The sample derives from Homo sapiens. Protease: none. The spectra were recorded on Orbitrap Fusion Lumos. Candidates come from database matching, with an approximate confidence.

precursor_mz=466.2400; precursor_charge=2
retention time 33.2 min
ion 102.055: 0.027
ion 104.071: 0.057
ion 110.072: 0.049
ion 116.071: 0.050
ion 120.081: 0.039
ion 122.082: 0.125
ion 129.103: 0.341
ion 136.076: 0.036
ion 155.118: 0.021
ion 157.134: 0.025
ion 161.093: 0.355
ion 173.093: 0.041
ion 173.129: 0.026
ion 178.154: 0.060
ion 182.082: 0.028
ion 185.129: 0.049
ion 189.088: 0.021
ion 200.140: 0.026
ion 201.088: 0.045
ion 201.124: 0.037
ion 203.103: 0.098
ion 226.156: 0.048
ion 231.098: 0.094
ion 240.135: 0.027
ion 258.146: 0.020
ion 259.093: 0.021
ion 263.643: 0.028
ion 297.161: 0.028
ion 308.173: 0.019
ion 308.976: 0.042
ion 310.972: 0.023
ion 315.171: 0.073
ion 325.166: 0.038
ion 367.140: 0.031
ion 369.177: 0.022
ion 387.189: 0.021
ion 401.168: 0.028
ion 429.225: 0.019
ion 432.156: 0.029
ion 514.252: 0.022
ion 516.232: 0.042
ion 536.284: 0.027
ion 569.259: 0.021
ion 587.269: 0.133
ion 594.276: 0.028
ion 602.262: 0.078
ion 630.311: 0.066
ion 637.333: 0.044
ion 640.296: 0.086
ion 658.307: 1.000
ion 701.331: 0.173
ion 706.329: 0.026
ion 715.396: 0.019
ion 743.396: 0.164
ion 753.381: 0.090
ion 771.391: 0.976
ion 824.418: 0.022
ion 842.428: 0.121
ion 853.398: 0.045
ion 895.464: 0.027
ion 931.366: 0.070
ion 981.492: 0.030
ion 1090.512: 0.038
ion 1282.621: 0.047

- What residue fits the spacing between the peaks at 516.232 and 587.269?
  The residue mass of alanine (A) is 71.037, which matches the gap of 71.037.

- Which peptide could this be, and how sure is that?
  KEEEAALAA, very high, 99%

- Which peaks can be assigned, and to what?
  y2 161.093
b2 258.146
b3 387.189
b4 516.232
b5 587.269
b6 658.307
b7 771.391
b8 842.428
b2-H2O 240.135
b3-H2O 369.177
b5-H2O 569.259
b6-H2O 640.296
b7-H2O 753.381
b8-H2O 824.418
a6 630.311
a7 743.396
int AL-CO 157.134
int EA-CO 173.093
int AL 185.129
int EA 201.088
int EE-CO 231.098
int EE 259.093
int EEAA 401.168
Imm-E 102.055

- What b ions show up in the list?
  b2, b3, b4, b5, b6, b7 and b8.

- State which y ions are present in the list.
  y2.

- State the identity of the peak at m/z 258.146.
  The peak at m/z 258.146 is assigned to b2, which represents the first 2 residues (KE), charge 1+.